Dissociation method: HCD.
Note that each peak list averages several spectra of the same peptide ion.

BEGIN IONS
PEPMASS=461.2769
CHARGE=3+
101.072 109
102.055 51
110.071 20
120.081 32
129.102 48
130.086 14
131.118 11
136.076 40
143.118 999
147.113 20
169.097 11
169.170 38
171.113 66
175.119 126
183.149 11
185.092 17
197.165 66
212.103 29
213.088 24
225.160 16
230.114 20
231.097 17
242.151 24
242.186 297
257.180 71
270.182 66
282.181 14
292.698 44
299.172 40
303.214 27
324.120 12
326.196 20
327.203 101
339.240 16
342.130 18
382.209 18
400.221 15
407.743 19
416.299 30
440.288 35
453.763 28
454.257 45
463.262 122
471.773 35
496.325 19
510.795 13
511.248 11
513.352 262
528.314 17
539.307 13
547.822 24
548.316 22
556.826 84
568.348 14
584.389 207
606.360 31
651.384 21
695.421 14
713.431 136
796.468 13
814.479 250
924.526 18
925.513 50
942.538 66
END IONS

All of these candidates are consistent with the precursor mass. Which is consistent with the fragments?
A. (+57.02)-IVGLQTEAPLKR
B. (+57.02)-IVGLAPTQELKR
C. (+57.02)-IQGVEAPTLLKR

Selected: A, (+57.02)-IVGLQTEAPLKR. b and y ions with a match: 20 for A, 12 for B and 6 for C.

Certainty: confident, 99%
Peak annotations: 101.072 = imm. Q, 102.055 = imm. E, 143.118 = a1, 169.097 = int AP, 171.113 = b1, 175.119 = y1, 212.103 = int QT-H2O, 213.088 = int TE-H2O, 230.114 = int QT, 231.097 = int TE, 242.151 = int LQ, 242.186 = a2, 257.180 = y4++, 270.182 = b2, 282.181 = int APL, 292.698 = y5++, 299.172 = int GLQ, 303.214 = y2, 327.203 = b3, 339.240 = int PLK, 400.221 = int GLQT, 407.743 = y7++, 416.299 = y3, 440.288 = b4, 463.262 = y8-NH3++, 471.773 = y8++, 496.325 = y4-NH3, 513.352 = y4, 528.314 = y9++, 547.822 = y10-H2O++, 548.316 = y10-NH3++, 556.826 = y10++, 568.348 = b5, 584.389 = y5, 606.360 = y11++, 651.384 = b6-H2O, 695.421 = y6-H2O, 713.431 = y6, 796.468 = y7-H2O, 814.479 = y7, 924.526 = y8-H2O, 925.513 = y8-NH3, 942.538 = y8